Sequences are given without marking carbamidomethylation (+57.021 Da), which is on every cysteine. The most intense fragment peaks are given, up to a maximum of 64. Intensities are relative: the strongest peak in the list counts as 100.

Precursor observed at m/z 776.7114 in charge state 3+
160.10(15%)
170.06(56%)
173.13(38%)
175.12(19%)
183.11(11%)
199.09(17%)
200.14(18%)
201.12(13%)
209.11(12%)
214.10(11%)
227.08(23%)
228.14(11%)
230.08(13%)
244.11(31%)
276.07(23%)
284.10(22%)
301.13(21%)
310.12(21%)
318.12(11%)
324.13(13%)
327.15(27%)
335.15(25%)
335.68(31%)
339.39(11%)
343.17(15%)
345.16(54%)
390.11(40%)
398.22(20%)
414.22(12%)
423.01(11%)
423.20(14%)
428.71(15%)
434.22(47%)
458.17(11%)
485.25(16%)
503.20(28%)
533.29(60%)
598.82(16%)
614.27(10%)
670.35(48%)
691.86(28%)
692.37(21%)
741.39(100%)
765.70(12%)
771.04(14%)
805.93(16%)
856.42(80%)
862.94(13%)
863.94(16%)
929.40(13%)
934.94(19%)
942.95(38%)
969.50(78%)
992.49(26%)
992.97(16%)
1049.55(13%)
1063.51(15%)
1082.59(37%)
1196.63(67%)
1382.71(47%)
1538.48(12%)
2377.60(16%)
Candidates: {"WGTVCDNLWNLLDAHVVCR": "99%"}
Molecular formula: C102H154N30O29S2; Matched intensity: 75%; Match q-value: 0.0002; Organism: Mus musculus; Neutral mass: 2327.112 Da; Order not shown by the fragments: W1-G2, D6-L8
Peak labels:
160.10(15%) (none)
170.06(56%) (none)
173.13(38%) (int TV-CO)
175.12(19%) (y1)
183.11(11%) (int TV-H2O)
199.09(17%) (none)
200.14(18%) (int NL-CO)
201.12(13%) (int TV)
209.11(12%) (int AH)
214.10(11%) (none)
227.08(23%) (none)
228.14(11%) (int NL)
230.08(13%) (int DN)
244.11(31%) (b2)
276.07(23%) (int CD)
284.10(22%) (none)
301.13(21%) (int WN)
310.12(21%) (none)
318.12(11%) (y2-NH3)
324.13(13%) (int DAH)
327.15(27%) (b3-H2O)
335.15(25%) (y2)
335.68(31%) (y5²⁺)
339.39(11%) (none)
343.17(15%) (int DNL)
345.16(54%) (b3)
390.11(40%) (int CDN)
398.22(20%) (none)
414.22(12%) (int NLW)
423.01(11%) (none)
423.20(14%) (int DAHV)
428.71(15%) (y7²⁺)
434.22(47%) (y3)
458.17(11%) (none)
485.25(16%) (y8²⁺)
503.20(28%) (int CDNL)
533.29(60%) (y4)
598.82(16%) (y10²⁺)
614.27(10%) (none)
670.35(48%) (y5)
691.86(28%) (y11²⁺)
692.37(21%) (none)
741.39(100%) (y6)
765.70(12%) (none)
771.04(14%) (prec-NH3³⁺)
805.93(16%) (none)
856.42(80%) (y7)
862.94(13%) (y14²⁺)
863.94(16%) (none)
929.40(13%) (none)
934.94(19%) (none)
942.95(38%) (y15²⁺)
969.50(78%) (y8)
992.49(26%) (y16²⁺)
992.97(16%) (none)
1049.55(13%) (none)
1063.51(15%) (none)
1082.59(37%) (y9)
1196.63(67%) (y10)
1382.71(47%) (y11)
1538.48(12%) (none)
2377.60(16%) (none)

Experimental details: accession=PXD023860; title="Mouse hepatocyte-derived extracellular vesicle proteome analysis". Species: Mus musculus. Conditions of this sample: strain: AML12; material: extracellular vesicles from hepatocyte conditioned medium; genotype: wild type; medium: serum-free medium; time: 48 h conditioning; extract: ultracentrifugation EV pellet. The peptides come from proteins digested with trypsin. Acquisition instrument: Q Exactive.